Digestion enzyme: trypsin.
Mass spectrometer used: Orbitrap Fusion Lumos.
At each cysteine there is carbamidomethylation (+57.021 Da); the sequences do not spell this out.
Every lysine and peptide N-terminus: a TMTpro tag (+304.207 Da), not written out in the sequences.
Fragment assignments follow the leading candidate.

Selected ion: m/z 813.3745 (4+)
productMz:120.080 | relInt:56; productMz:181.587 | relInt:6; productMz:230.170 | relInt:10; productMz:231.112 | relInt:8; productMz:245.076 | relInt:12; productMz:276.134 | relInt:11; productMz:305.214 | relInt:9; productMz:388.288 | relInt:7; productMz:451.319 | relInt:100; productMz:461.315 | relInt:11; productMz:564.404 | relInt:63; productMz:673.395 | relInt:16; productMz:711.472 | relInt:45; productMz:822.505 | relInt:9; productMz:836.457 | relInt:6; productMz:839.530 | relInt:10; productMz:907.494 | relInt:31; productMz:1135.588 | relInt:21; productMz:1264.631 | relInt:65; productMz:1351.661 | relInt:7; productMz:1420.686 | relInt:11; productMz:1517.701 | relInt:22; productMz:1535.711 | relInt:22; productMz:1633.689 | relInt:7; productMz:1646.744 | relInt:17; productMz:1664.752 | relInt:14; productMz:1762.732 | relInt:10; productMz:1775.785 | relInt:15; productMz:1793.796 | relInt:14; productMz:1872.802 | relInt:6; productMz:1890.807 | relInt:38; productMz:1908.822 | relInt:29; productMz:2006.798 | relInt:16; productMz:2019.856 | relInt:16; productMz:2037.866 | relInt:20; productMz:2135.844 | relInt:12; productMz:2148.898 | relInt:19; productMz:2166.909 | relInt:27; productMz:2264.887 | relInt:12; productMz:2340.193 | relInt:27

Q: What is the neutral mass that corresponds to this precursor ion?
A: With 1.00728 as the proton mass, (m/z − 1.00728) × 4 = 3249.469 Da.

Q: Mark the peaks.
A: imm F = 120.080 | internal DE = 245.076 | internal FQ = 276.134 | whole tag = 305.214 | y1 = 451.319 | b1 = 461.315 | y2 = 564.404 | b3 = 673.395 | y3 = 711.472 | y4-NH3 = 822.505 | b4 = 836.457 | y4 = 839.530 | b5 = 907.494 | b7 = 1135.588 | b8 = 1264.631 | b9 = 1351.661 | b10-H3PO4 = 1420.686 | b11-H3PO4 = 1535.711 | b11 = 1633.689 | b12-H3PO4 = 1664.752 | b12 = 1762.732 | b13-H3PO4 = 1793.796 | b14-H3PO4 = 1908.822 | b14 = 2006.798 | b15-H3PO4 = 2037.866 | b15 = 2135.844 | b16-H3PO4 = 2166.909 | b16 = 2264.887

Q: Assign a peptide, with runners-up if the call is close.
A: RPDYAPMESS(ph)DEEDEEFQFIK (good, 90%) / RPDYAPMES(ph)SDEEDEEFQFIK (speculative, 5%)
Positional isomers that this scan does not fully resolve.

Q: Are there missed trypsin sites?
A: None.

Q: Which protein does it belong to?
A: Microfibrillar-associated protein 1A (Mfap1a, C0HKD8), residues 44 to 64.

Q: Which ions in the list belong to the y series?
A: y1, y2, y3 and y4.